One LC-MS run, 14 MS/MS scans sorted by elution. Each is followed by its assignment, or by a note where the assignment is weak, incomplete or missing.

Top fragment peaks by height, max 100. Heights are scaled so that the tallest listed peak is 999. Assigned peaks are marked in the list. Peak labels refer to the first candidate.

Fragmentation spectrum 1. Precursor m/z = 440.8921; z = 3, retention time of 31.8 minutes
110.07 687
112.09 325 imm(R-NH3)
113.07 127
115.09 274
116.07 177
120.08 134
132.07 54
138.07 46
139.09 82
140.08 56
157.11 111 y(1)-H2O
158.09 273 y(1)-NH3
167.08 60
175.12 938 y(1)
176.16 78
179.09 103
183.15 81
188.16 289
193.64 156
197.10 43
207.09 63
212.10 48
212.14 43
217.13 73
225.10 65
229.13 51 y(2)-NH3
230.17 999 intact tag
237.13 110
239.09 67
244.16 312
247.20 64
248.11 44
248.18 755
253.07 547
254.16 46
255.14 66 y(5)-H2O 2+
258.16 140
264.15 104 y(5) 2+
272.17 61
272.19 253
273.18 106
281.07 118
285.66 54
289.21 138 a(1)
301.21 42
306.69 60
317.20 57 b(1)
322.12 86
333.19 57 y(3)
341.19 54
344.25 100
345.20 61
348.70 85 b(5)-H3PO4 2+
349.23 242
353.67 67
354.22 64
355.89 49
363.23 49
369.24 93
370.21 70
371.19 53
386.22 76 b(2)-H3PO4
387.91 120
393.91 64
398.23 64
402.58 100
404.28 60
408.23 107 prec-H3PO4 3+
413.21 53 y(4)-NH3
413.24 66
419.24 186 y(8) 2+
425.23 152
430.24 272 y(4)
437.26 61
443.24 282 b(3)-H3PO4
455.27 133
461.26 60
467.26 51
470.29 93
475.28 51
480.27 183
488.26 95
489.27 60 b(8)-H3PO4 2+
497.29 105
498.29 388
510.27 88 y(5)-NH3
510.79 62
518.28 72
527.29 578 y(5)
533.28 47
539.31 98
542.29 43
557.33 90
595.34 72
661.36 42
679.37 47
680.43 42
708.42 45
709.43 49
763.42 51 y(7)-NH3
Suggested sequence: (tmt)-SS(ph)GPRPPSAR
Confidence: good
Other candidates: (tmt)-S(ph)SGPRPPSAR (speculative)
Too few site-determining ions to place the modification firmly.
Formula: C49[13C]4H91N17[15N]O19P
Intensity explained: 35%
Organism: Homo sapiens
Precursor neutral mass: 1319.654 Da

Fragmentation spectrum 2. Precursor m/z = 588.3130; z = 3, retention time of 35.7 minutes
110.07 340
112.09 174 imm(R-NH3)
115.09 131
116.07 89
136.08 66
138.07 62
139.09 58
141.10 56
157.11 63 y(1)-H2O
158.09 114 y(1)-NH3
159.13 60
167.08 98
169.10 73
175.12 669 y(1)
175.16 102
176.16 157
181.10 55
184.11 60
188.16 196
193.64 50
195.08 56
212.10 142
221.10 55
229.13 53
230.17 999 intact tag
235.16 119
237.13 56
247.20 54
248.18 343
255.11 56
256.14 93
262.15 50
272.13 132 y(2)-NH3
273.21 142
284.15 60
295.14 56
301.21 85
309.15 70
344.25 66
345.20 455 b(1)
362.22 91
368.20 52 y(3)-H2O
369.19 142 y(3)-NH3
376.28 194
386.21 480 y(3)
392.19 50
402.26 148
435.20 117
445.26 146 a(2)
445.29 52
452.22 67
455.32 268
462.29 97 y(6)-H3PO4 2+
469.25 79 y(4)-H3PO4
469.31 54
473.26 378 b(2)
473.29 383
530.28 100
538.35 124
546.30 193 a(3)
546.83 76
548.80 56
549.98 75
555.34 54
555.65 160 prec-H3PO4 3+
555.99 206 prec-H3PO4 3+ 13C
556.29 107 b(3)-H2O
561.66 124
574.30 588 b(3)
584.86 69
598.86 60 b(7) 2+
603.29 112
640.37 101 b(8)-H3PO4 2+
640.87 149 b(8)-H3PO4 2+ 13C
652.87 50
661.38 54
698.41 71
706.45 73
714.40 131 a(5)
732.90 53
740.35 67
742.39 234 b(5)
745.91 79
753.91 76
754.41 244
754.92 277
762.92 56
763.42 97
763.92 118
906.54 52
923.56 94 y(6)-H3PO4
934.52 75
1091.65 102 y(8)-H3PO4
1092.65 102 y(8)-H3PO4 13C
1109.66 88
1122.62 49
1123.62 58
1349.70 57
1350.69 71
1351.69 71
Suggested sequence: (tmt)-DQTPAPK(tmt)T(ph)PNR
Confidence: firm
Formula: C67[13C]8H126N19[15N]2O25P
Intensity explained: 46%
Organism: Homo sapiens
Precursor neutral mass: 1761.917 Da

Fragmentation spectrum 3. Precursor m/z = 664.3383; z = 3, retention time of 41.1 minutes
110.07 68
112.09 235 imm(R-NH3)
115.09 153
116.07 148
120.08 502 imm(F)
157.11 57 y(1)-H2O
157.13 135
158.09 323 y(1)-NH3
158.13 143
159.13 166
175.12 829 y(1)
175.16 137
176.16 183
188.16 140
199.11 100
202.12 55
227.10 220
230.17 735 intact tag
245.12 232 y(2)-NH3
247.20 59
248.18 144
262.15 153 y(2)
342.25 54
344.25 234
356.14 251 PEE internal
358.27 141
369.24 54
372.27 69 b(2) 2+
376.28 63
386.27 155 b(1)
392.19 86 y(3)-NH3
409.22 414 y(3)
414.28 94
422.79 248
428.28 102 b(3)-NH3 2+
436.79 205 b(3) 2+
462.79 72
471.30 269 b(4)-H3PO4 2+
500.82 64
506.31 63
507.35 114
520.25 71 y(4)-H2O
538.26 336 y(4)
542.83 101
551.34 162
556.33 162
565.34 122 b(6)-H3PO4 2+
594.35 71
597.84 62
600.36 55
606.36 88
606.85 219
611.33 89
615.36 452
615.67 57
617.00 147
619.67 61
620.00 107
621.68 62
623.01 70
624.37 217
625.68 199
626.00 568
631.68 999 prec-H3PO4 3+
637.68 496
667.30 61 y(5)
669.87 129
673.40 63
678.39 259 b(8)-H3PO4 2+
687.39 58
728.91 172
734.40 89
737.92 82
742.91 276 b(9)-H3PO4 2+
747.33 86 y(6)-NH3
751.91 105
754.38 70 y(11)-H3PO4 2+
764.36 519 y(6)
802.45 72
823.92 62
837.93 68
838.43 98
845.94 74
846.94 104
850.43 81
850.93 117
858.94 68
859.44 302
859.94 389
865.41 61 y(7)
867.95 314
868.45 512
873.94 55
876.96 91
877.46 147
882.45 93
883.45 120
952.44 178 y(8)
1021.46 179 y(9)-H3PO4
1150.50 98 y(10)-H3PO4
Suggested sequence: (tmt)-RK(tmt)ES(ph)STPEEFSR
Confidence: firm
Formula: C76[13C]8H138N21[15N]2O30P
Intensity explained: 44%
Organism: Homo sapiens
Precursor neutral mass: 1989.993 Da

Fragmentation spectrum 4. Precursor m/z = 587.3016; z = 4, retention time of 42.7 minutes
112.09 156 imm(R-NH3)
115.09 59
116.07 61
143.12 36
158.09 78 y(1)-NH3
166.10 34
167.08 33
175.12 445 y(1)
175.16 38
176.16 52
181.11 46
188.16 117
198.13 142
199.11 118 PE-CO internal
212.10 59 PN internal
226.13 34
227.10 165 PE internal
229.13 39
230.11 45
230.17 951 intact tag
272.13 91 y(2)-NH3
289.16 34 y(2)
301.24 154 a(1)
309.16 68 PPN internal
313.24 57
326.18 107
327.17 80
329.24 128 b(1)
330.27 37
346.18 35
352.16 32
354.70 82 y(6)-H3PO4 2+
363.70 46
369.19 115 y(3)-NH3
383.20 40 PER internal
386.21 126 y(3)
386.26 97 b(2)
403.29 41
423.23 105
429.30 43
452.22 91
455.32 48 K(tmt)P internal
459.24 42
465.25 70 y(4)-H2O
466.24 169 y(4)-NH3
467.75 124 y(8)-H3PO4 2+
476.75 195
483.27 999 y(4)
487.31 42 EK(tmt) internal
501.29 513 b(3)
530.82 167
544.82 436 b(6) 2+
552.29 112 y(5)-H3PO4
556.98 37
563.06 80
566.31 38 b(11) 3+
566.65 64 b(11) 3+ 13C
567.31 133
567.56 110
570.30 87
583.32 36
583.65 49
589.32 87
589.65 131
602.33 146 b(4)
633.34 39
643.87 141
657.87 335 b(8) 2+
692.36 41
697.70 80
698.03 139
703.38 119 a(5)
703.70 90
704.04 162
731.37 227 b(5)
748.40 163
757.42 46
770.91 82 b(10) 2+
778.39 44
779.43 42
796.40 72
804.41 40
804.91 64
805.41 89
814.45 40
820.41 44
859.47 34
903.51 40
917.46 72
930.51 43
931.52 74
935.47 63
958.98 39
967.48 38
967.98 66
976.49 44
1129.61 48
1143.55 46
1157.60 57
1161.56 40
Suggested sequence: (tmt)-VGDTEK(tmt)PEPERS(ph)PPNR
Confidence: firm
Formula: C91[13C]8H163N26[15N]2O35P
Intensity explained: 58%
Organism: Homo sapiens
Precursor neutral mass: 2345.177 Da

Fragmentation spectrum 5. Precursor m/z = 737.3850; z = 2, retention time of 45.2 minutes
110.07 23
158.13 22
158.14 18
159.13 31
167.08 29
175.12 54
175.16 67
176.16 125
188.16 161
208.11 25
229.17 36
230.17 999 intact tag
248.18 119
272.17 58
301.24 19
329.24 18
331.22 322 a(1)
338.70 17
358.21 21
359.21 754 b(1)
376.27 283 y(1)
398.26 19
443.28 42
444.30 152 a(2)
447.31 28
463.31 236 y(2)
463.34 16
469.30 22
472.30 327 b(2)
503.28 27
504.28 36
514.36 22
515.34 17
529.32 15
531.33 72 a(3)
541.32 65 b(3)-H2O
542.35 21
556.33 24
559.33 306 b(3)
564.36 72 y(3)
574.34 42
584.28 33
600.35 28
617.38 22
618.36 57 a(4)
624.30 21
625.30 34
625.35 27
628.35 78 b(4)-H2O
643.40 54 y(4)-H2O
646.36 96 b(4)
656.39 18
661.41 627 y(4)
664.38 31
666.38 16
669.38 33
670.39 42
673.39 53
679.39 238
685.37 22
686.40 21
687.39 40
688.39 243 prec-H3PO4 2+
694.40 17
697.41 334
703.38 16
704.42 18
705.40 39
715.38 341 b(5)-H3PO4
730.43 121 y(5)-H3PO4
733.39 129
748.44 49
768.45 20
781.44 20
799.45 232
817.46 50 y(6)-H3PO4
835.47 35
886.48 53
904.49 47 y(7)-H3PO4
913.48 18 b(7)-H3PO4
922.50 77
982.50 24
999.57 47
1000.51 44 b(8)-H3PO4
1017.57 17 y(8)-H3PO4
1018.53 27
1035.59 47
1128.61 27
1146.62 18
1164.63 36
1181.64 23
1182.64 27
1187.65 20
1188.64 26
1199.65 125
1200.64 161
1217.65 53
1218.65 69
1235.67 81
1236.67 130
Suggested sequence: (tmt)-EISSS(ph)PTSK(tmt)
Confidence: good
Formula: C54[13C]8H107N12[15N]2O24P
Intensity explained: 58%
Organism: Homo sapiens
Precursor neutral mass: 1472.755 Da

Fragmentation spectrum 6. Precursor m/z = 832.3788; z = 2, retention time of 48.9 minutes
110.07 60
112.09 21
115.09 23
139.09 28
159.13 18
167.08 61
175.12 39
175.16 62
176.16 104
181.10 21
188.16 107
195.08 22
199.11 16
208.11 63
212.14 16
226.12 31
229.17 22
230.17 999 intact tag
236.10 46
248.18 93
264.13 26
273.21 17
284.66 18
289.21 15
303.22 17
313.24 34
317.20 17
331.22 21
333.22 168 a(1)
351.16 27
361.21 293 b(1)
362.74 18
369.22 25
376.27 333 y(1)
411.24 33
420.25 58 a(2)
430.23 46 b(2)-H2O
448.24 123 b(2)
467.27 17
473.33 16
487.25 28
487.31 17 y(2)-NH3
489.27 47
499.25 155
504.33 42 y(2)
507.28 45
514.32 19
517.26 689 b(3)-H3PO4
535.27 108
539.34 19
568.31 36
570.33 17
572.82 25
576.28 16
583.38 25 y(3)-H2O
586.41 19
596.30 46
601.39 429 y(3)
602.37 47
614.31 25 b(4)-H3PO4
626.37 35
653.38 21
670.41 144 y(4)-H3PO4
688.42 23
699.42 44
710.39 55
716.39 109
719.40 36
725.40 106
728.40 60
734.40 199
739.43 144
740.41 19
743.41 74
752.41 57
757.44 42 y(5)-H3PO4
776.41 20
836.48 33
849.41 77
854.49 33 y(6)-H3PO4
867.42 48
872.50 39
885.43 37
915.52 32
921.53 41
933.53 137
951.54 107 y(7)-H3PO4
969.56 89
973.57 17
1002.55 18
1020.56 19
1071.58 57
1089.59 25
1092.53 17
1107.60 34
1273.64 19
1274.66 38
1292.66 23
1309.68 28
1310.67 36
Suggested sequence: (tmt)-MSS(ph)PPSS(ph)PQK(tmt)
Confidence: fair
Other candidates: (tmt)-MSS(ph)PPS(ph)SPQK(tmt) (speculative)
Too few site-determining ions to place the modification firmly.
Organism: Homo sapiens
Precursor neutral mass: 1662.743 Da

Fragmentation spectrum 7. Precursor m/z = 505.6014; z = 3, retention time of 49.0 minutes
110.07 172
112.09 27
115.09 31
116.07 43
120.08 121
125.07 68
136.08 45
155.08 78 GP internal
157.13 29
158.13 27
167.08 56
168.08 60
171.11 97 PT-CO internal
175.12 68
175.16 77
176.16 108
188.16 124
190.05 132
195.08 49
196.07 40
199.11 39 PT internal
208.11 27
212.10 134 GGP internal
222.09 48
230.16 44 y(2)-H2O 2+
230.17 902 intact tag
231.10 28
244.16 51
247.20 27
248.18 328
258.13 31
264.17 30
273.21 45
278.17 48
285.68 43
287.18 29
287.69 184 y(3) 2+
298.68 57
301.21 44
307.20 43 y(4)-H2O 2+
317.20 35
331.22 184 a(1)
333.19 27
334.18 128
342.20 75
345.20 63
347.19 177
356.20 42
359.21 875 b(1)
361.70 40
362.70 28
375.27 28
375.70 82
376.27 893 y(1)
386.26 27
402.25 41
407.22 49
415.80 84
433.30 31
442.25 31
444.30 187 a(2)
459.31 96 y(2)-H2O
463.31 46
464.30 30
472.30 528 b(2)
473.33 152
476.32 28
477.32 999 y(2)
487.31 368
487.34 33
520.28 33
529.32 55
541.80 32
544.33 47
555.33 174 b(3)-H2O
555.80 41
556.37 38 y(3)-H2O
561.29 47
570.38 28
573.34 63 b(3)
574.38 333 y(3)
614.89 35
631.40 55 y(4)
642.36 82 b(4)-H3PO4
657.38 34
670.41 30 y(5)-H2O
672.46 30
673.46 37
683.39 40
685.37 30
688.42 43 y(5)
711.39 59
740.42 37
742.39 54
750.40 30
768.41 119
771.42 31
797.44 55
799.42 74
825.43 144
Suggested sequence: (tmt)-ELTS(ph)SGGPTK(tmt)
Confidence: tentative
Other candidates: (tmt)-ELTSS(ph)GGPTK(tmt) (tentative)
Too few site-determining ions to place the modification firmly.
Organism: Homo sapiens
Precursor neutral mass: 1513.782 Da

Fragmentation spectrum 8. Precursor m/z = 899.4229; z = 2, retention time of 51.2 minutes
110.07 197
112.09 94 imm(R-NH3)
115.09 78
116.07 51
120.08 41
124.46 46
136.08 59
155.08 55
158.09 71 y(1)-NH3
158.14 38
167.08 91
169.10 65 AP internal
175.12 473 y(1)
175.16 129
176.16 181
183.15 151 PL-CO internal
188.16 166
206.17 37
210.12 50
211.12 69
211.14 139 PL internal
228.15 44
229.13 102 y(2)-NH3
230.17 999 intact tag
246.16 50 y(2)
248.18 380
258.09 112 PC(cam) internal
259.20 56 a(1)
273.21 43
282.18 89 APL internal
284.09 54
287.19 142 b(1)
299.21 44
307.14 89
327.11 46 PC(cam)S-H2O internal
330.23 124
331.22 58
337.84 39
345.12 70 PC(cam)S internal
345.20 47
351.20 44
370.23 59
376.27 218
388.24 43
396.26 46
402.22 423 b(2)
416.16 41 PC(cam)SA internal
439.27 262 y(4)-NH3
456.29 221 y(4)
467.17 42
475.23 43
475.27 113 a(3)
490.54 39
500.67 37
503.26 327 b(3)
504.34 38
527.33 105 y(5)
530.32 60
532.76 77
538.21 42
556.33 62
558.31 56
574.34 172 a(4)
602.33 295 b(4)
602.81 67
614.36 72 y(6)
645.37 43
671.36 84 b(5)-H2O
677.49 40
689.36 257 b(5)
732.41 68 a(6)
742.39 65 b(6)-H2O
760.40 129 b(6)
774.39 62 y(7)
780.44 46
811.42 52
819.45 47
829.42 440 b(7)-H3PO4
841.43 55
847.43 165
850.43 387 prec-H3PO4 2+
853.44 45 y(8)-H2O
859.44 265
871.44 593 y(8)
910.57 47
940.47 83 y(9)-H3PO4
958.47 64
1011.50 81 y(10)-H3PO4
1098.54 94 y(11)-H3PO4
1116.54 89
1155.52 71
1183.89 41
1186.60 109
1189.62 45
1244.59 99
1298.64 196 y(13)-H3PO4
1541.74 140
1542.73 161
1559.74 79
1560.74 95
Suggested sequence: (tmt)-GDTVSAS(ph)PC(cam)SAPLAR
Confidence: firm
Formula: C68[13C]4H122N20[15N]O28PS
Intensity explained: 60%
Organism: Homo sapiens
Precursor neutral mass: 1796.831 Da

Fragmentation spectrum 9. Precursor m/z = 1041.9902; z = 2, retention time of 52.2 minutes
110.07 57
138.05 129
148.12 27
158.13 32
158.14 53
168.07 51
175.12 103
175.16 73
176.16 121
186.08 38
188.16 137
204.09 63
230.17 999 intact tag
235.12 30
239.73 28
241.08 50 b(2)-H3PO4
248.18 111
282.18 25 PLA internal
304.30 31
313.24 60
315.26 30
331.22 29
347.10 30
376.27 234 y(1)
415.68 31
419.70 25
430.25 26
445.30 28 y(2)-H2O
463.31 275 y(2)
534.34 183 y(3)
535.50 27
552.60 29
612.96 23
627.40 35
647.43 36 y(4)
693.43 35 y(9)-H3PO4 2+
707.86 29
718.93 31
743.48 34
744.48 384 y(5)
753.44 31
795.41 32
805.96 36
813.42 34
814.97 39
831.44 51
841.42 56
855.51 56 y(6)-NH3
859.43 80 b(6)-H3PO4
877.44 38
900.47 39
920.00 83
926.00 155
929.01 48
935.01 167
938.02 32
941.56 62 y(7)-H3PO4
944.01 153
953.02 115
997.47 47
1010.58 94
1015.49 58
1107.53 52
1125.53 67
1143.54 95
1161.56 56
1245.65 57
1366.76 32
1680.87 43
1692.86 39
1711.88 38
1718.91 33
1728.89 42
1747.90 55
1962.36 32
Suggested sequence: (ac)-S(ph)ESSSK(tmt)SS(ph)QPLASK(tmt)
Confidence: tentative
Other candidates: (ac)-SESSSK(tmt)S(ph)S(ph)QPLASK(tmt) (speculative); (ac)-S(ph)ESSSK(tmt)S(ph)SQPLASK(tmt) (speculative); (ac)-SESS(ph)SK(tmt)SS(ph)QPLASK(tmt) (speculative)
Too few site-determining ions to place the modification firmly.
Precursor neutral mass: 2081.966 Da

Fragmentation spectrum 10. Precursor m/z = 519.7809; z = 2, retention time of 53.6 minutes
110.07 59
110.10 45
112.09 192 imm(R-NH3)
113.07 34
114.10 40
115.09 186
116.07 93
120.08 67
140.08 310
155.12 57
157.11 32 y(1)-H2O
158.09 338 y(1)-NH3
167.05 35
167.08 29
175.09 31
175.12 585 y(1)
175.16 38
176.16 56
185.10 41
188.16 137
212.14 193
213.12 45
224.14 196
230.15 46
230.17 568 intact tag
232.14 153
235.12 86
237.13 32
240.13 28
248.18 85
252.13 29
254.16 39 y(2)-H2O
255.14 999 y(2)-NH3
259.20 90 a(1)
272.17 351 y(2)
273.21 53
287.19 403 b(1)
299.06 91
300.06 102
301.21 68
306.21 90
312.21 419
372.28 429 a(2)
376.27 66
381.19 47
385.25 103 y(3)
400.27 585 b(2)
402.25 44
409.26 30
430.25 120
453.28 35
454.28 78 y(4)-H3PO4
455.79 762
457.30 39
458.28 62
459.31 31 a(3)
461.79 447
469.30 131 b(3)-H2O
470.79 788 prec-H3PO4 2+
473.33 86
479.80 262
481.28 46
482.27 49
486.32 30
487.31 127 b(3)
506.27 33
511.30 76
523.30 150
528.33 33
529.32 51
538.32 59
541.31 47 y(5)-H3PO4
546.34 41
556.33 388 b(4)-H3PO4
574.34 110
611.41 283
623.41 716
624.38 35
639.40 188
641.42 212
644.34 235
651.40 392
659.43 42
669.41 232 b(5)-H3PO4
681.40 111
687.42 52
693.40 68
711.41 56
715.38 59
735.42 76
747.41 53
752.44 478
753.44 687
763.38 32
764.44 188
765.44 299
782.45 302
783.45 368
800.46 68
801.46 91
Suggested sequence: (tmt)-GISS(ph)LPR
Confidence: good
Formula: C39[13C]4H77N11[15N]O15P
Intensity explained: 38%
Organism: Homo sapiens
Precursor neutral mass: 1037.547 Da

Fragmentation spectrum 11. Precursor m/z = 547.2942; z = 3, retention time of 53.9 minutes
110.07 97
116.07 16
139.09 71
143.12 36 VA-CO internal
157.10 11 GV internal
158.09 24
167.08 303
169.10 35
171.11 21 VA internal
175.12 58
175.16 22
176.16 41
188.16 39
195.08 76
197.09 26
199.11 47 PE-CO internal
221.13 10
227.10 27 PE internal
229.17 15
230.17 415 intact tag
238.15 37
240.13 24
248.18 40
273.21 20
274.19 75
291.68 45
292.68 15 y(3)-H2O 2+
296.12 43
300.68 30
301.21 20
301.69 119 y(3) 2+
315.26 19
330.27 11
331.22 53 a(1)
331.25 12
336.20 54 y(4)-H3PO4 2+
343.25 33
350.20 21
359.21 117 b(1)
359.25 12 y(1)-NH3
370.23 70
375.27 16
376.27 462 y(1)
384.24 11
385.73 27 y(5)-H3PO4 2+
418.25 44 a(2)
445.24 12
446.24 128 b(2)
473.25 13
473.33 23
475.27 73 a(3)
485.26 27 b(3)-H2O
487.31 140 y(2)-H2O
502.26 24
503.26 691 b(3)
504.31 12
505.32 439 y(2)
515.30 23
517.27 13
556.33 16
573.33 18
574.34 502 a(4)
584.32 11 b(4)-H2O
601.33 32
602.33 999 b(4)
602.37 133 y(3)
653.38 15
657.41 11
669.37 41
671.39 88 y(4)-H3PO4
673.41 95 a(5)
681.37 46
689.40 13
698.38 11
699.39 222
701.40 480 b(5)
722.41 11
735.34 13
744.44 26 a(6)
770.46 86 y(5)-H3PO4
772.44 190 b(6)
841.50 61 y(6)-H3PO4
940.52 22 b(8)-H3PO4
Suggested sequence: (tmt)-ESGVVAVS(ph)PEK(tmt)
Confidence: firm
Formula: C63[13C]8H121N14[15N]2O25P
Intensity explained: 75%
Organism: Homo sapiens
Precursor neutral mass: 1638.861 Da

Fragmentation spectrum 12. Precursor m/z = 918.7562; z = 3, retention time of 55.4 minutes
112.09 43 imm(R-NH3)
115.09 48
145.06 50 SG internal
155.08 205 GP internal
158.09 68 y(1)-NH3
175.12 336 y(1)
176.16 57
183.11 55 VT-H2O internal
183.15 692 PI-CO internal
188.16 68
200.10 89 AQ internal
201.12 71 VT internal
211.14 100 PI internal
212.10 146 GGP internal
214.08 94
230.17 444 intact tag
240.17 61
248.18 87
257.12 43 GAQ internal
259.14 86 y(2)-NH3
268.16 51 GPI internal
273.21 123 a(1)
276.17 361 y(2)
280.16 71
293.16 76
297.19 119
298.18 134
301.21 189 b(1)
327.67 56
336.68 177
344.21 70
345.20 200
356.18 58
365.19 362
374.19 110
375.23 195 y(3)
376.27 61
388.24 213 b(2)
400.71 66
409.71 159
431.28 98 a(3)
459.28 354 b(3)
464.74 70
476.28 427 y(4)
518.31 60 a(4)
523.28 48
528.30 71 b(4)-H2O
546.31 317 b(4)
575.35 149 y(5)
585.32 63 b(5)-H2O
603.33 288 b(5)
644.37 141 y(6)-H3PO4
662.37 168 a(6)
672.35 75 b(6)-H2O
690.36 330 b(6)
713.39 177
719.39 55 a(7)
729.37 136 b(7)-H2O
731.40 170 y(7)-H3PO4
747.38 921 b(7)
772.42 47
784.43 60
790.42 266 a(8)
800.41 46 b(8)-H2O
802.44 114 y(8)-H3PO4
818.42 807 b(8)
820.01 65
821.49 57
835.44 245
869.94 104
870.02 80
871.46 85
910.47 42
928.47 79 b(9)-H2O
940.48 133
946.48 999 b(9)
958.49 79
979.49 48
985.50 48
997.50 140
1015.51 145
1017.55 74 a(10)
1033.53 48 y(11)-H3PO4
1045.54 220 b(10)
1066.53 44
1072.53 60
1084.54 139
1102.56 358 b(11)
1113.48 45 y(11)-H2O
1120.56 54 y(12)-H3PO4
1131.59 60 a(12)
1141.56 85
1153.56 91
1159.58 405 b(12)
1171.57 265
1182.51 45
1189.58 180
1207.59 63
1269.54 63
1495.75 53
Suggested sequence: (tmt)-ASASGSGAQVGGPIS(ph)SGSSASS(ph)VTVTR
Confidence: fair
Other candidates: (tmt)-ASASGSGAQVGGPISS(ph)GSSASS(ph)VTVTR (speculative)
Too few site-determining ions to place the modification firmly.
Organism: Homo sapiens
Precursor neutral mass: 2753.247 Da

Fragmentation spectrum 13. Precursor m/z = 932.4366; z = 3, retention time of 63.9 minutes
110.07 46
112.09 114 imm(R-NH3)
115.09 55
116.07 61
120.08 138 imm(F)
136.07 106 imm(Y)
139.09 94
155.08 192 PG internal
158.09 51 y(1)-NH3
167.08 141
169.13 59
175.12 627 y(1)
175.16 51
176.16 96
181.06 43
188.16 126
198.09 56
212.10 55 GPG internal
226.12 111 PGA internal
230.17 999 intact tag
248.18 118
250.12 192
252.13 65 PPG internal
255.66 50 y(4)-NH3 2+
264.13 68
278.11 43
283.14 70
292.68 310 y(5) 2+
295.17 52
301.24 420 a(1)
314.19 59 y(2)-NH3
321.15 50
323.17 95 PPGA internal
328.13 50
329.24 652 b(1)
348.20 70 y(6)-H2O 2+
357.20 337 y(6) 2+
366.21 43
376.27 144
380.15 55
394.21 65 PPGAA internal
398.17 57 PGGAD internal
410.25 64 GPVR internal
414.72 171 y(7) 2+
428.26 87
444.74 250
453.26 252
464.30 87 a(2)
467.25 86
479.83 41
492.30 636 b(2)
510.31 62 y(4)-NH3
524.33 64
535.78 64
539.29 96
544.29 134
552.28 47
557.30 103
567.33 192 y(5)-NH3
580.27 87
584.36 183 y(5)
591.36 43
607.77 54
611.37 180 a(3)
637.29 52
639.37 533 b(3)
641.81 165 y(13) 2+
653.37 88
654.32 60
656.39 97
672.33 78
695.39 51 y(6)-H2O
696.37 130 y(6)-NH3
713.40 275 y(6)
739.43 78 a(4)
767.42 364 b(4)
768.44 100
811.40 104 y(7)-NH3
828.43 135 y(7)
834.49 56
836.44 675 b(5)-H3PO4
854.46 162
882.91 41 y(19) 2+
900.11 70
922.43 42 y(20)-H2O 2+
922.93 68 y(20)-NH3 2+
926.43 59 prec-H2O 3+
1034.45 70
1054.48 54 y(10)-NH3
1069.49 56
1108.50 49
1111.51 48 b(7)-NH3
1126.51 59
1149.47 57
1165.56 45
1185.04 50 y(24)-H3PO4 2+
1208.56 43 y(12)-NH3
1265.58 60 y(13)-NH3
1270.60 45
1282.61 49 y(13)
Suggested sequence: (tmt)-VYFQS(ph)PPGAAGEGPGGADDEGPVRR
Confidence: good
Formula: C115[13C]4H181N33[15N]O42P
Intensity explained: 68%
Organism: Homo sapiens
Precursor neutral mass: 2794.288 Da

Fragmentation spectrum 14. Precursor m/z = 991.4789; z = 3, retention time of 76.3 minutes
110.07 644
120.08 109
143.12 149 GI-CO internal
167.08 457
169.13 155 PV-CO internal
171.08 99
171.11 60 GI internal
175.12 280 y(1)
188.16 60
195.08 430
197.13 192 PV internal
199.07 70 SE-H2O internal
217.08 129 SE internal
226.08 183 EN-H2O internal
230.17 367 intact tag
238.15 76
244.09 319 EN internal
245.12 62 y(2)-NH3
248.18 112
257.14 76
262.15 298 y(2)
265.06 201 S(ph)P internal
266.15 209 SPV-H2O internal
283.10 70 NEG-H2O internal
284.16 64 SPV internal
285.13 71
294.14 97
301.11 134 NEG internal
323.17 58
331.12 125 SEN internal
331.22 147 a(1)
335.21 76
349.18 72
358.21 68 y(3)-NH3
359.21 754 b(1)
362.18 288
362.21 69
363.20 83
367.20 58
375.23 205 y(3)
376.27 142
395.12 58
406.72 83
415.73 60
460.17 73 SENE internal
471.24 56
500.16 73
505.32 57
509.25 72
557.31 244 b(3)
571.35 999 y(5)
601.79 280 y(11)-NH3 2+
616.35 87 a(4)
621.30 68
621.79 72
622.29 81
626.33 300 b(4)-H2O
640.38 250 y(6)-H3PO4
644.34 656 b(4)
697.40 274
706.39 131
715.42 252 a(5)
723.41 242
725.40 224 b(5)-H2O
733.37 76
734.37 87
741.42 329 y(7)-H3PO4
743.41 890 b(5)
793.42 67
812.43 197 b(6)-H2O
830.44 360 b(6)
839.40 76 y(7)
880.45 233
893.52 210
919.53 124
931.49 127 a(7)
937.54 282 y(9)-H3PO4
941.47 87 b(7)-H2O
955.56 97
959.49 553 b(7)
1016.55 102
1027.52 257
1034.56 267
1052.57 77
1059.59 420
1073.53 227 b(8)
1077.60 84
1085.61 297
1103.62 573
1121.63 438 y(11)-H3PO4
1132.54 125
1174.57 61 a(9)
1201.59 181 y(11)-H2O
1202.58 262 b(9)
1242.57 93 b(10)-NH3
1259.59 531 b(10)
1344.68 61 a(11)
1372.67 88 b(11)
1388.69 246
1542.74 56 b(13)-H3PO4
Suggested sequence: (tmt)-EPTSVSENEGIS(ph)TIPSPVTS(ph)PVLSR
Confidence: tentative
Other candidates: (tmt)-EPTSVSENEGIST(ph)IPSPVTS(ph)PVLSR (speculative); (tmt)-EPTSVSENEGISTIPS(ph)PVTS(ph)PVLSR (speculative)
Too few site-determining ions to place the modification firmly.
Organism: Homo sapiens
Precursor neutral mass: 2971.415 Da

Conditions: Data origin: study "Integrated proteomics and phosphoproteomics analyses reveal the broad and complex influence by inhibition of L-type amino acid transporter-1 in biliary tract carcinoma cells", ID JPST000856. The sample comes from Homo sapiens. Experimental condition: strain: KKU-213; material: biliary tract cancer cells; extract: IMAC phosphopeptide enrichment. The enzyme used for digestion was trypsin. Mass spectrometer: Q Exactive.